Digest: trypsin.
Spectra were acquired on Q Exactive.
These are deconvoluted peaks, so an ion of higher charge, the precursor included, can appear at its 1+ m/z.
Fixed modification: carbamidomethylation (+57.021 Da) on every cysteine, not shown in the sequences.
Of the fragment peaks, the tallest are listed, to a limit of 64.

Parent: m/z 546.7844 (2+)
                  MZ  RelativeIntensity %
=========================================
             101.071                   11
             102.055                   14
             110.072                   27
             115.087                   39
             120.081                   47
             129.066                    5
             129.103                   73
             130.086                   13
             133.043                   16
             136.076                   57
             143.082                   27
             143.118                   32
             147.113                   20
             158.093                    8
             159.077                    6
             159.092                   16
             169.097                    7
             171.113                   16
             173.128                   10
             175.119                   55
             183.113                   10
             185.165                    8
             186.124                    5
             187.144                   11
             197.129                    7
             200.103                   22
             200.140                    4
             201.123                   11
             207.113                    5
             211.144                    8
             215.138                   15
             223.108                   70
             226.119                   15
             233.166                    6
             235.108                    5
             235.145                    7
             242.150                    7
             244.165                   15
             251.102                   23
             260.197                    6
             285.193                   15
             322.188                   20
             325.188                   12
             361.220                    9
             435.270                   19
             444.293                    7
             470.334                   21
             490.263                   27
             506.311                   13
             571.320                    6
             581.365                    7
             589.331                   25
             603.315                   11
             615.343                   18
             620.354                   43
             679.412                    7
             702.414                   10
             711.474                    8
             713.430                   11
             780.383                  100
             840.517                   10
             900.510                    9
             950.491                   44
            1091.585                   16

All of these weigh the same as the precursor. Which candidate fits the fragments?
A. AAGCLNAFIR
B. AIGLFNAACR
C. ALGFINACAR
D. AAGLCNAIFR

(D)

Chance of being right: 0.99
Matched peaks:
- 115.087: a2
- 120.081: imm F
- 133.043: imm C(cam)
- 143.082: b2
- 158.093: y1-17
- 175.119: y1
- 200.103: b3
- 242.150: int AGL
- 322.188: y2
- 435.270: y3
- 506.311: y4
- 620.354: y5
- 780.383: y6
- 950.491: y8